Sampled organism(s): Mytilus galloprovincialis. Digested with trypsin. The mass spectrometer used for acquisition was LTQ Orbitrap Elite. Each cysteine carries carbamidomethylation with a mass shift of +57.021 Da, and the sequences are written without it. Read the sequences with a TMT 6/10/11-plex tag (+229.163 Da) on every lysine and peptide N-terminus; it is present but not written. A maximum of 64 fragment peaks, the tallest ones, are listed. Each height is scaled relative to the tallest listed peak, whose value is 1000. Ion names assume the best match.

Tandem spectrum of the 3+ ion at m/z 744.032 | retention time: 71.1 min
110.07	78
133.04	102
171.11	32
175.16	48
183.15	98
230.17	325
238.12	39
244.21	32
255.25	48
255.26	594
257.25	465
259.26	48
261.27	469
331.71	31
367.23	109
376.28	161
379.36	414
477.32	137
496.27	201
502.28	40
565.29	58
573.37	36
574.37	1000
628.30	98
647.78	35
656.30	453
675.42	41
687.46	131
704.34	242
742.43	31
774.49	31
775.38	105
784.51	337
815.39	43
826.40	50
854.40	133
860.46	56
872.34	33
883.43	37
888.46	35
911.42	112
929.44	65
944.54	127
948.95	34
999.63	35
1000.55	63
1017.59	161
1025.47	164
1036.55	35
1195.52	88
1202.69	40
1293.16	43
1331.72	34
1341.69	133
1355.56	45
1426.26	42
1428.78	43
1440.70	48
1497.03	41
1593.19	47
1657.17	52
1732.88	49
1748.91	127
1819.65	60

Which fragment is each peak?
376.28 y1 +K
477.32 y2 +T
574.37 y3 +P
687.46 y4 +L
784.51 y5 +P
944.54 y6 +C
367.23 b1 +H
496.27 b2 +E
656.30 b3 +C
854.40 b5 +PT
911.42 b6 +G
1025.47 b7 +N
628.30 a3
826.40 a5
883.43 a6
110.07 immonium H
133.04 immonium C(cam)
230.17 whole tag

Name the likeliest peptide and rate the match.
HECPTGNTCCPLPTK (0.99)

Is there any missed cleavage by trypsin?
No missed cleavages.